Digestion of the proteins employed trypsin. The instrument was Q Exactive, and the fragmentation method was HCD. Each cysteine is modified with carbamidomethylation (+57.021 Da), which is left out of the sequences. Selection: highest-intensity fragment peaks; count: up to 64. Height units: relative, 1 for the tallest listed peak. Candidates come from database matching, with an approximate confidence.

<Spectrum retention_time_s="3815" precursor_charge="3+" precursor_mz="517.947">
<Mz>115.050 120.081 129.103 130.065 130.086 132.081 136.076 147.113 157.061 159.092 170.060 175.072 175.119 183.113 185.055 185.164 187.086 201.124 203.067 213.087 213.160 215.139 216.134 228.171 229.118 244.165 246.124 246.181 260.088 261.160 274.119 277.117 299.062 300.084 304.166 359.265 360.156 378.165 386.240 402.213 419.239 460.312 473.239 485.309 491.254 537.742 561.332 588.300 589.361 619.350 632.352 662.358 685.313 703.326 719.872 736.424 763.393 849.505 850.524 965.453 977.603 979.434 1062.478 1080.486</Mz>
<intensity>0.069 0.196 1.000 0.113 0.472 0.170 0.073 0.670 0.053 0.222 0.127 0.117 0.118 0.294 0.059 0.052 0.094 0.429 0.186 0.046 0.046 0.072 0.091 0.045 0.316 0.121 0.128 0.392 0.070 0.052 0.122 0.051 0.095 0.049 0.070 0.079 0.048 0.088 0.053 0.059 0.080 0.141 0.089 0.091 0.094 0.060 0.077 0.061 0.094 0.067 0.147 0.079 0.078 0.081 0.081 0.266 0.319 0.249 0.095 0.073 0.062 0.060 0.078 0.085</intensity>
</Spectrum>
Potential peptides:
- IDSDGSKLFETLVK - confident
Elemental formula: C69H114N16O24; Explained intensity: 64%; Bonds covered: 11 of 13; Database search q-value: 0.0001; Measured neutral mass: 1550.819 Da; Stretches of unproven order: S3-D4, G5-S6
What each peak is:
| m/z | ion |
|---|---|
| 120.081 | imm F |
| 129.103 | y1-H2O |
| 130.086 | y1-NH3 |
| 147.113 | y1 |
| 175.072 | int(DS-CO) |
| 185.055 | int(DS-H2O) |
| 185.164 | int(LV-CO) |
| 201.124 | a2 |
| 203.067 | int(DS) |
| 213.160 | int(LV) |
| 215.139 | int(TL) |
| 216.134 | int(SK) |
| 228.171 | y2-H2O |
| 229.118 | b2 |
| 246.181 | y2 |
| 260.088 | int(SDG) |
| 261.160 | int(LF) |
| 277.117 | int(FE) |
| 359.265 | y3 |
| 360.156 | int(FET-H2O) |
| 378.165 | int(FET) |
| 386.240 | int(GSKL) |
| 460.312 | y4 |
| 473.239 | b9-H2O++ |
| 561.332 | y10++ |
| 589.361 | y5 |
| 662.358 | y12++ |
| 685.313 | b7-H2O |
| 703.326 | b7 |
| 719.872 | y13++ |
| 736.424 | y6 |
| 849.505 | y7 |
| 977.603 | y8 |